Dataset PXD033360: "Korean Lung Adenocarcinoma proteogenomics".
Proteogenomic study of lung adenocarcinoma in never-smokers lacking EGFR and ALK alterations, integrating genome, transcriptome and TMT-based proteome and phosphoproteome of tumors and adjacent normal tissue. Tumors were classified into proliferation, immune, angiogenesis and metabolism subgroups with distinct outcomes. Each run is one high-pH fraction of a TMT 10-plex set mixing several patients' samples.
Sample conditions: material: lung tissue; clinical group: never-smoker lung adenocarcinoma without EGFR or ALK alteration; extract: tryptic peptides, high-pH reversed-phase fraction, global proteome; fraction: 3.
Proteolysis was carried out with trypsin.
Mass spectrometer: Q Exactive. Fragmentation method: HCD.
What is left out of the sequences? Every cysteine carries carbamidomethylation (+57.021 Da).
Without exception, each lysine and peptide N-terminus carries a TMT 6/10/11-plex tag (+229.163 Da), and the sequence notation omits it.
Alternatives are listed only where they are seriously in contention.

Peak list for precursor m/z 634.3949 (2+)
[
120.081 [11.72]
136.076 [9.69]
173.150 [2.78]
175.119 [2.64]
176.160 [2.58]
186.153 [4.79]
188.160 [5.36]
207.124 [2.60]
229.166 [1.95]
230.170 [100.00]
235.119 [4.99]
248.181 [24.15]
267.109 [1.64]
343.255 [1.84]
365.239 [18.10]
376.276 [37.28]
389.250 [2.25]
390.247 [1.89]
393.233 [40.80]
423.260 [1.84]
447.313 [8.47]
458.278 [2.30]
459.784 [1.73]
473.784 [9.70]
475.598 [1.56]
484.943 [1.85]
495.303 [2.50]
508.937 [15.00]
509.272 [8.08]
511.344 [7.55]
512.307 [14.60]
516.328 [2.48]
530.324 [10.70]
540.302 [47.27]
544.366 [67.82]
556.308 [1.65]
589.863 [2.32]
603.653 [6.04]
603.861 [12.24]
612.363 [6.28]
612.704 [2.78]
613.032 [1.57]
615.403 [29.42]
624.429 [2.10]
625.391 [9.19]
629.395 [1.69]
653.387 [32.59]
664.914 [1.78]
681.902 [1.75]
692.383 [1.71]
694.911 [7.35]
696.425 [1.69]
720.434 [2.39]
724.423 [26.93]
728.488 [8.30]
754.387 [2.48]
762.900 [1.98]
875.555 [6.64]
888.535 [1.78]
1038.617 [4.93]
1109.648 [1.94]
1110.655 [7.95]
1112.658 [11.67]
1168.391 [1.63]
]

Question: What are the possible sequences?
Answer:
- YFIAPAK, 0.99

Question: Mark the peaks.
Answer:
120.081: Imm-F
136.076: Imm-Y
230.170: cleaved tag
365.239: a1+
376.276: y1+
393.233: b1+
447.313: y2+
512.307: a2+
540.302: b2+
544.366: y3+
615.403: y4+
625.391: prec-H2O++
653.387: b3+
696.425: a4+
724.423: b4+
728.488: y5+
875.555: y6+

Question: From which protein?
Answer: Laminin subunit gamma-1 (LAMC1, P11047), residues 558 to 564.

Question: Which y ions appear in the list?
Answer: y1, y2, y3, y4, y5 and y6.